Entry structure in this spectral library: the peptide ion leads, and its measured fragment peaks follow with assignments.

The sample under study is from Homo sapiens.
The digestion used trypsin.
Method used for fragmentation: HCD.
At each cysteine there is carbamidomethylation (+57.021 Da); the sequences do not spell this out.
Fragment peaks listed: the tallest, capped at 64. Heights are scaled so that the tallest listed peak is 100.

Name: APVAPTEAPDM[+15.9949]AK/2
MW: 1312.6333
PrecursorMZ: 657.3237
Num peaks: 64
129.102 10 y1-H2O
130.087 5 y1-NH3
141.103 44 a2
147.113 9 y1
169.097 55 b2
169.134 22
171.113 6
175.119 22
196.145 100
197.129 22
199.108 7
224.140 50
240.135 8
244.166 20
250.155 17 b3-H2O
268.166 84 b3
295.177 5
301.188 5 y3-CH4SO
311.208 17 a4
313.188 10
328.152 5 internal PTE
339.203 36 b4
353.182 19
360.122 6 internal PDM[+15.9949]
365.186 10 y3
374.216 8
399.187 9 internal APTE
431.160 6 internal APDM[+15.9949]
444.284 6
454.231 5
470.226 5
482.224 12
488.227 6 y9 2+
503.259 8
513.267 28 y5-CH4SO
553.262 6
559.324 30
577.266 44 y5
584.304 10 y6-CH4SO
593.294 6
632.301 10
648.303 23 y6
682.306 8
713.343 6 y7-CH4SO
761.345 12
777.344 8 y7
811.349 6
814.398 7 y8-CH4SO
832.379 18
878.390 7 y8
911.448 52 y9-CH4SO
940.385 7
943.414 4
957.430 5 y9-H2O
961.422 19
975.446 45 y9
982.484 14 y10-CH4SO
1011.428 5
1046.484 16 y10
1072.456 7
1081.555 4 y11-CH4SO
1090.465 43
1145.553 6 y11
1203.552 4
Probability: 99%

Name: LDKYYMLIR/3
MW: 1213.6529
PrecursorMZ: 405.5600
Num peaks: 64
84.081 11 immonium K-NH3
86.097 100 immonium L/I
88.022 5
90.001 4
104.053 15 immonium M
110.071 7
112.087 3 immonium R-NH3
116.016 12
120.081 74
129.102 26
133.043 39
136.075 16 immonium Y
147.113 4
149.023 7
158.092 5 y1-NH3
162.091 2
175.119 42 y1
183.112 5
183.149 7
185.165 15
199.181 7
201.123 14 a2
207.113 10
209.091 3
211.144 7
213.159 5
217.097 2
225.098 24
226.118 5
229.117 15 b2
235.107 5
244.129 5
247.143 3
249.674 6
264.649 2
271.175 8 y2-NH3
280.165 2
288.202 18 y2
309.057 3
319.111 2
328.182 4
369.026 8
372.166 25
384.258 3 y3-NH3
388.226 4
401.286 29 y3
407.192 3 internal DKY
417.258 4
418.240 2
444.281 14
481.313 4
485.251 14
493.279 2
498.339 50
528.295 2
532.328 6 y4
549.281 12
556.285 12
575.317 6
662.360 20
695.388 9 y5
775.445 8
858.450 8 y6
874.513 3
Probability: 99%

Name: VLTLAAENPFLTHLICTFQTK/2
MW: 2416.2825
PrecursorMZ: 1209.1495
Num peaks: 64
185.128 15 internal LA
185.165 44 a2
187.144 11 internal LT-CO
213.160 69 b2
215.139 41 internal LT
248.161 36 y2
272.124 12 internal AAE
284.197 12
286.176 49 internal TLA
296.197 87 b3-H2O
310.213 22 internal LTL-H2O
314.208 100 b3
328.223 12 internal LTL
339.203 20
352.198 16 internal LTH
357.213 31 internal TLAA
358.209 23 y3-H2O
359.193 17 y3-NH3
367.234 13
376.220 20 y3
385.244 34
399.260 30 internal LTLA
409.281 41 b4-H2O
427.292 11 b4
438.270 26
452.287 12
453.307 13
456.283 23
459.262 11 internal PFLT
465.284 17 internal LTHL
468.245 11
470.298 12
470.334 12 a5
480.318 30 b5-H2O
498.329 18 b5
523.289 21 y4
550.323 12
551.357 19 b6-H2O
568.321 12
569.366 13 b6
581.331 12
596.320 21 internal PFLTH
624.336 15 y5
681.410 17
709.405 27 internal PFLTHL
784.366 59 y6
803.935 14
822.492 15
897.449 31 y7
952.487 14
982.522 11
1010.531 29 y8
1065.572 13
1147.592 41 y9
1230.648 15
1248.640 45 y10
1361.726 22 y11
1508.814 14
1588.851 12
1605.843 65 y13
1702.900 11
1719.876 20 y14
1849.969 12
1991.043 13
Probability: 99%

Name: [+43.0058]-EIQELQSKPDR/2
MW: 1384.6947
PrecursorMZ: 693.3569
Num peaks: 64
101.071 32 immonium Q
102.055 20 immonium E
110.071 17
120.081 16
129.102 39
130.086 25
136.076 16
145.060 15 a1
147.113 22
173.056 100 b1
175.119 77 y1
215.138 15
216.098 17 internal QS
242.150 29 internal IQ
258.108 30 internal QE
286.140 34 b2
301.114 40
336.119 12
353.182 13 internal IQE-H2O
371.192 43 internal IQE
387.198 92 y3
397.174 11 b3-NH3
400.184 18
414.201 17 b3
423.232 13
435.187 13
491.250 32 b8-H2O 2+
515.296 19 y4
541.274 11
541.787 13 y9-H2O 2+
542.278 34 y9-NH3 2+
543.239 39 b4
550.787 16 y9 2+
551.291 21 y9 2+ iso1
602.325 62 y5
607.332 49 y10 2+
640.340 20
646.323 12
649.360 11
651.338 42
662.850 15
671.852 45
677.320 45
679.356 11
684.840 39 precursor-NH3 2+
685.338 50 precursor-NH3 2+ iso1
703.347 39
713.360 11 y6-NH3
730.383 73 y6
747.358 11
781.370 12
826.425 16
839.381 23
843.468 64 y7
873.454 57
911.446 15
969.426 19
972.511 73 y8
981.495 26 b8-H2O
986.539 31
1040.471 14
1083.547 14 y9-NH3
1100.569 50 y9
1181.537 15
Probability: 99%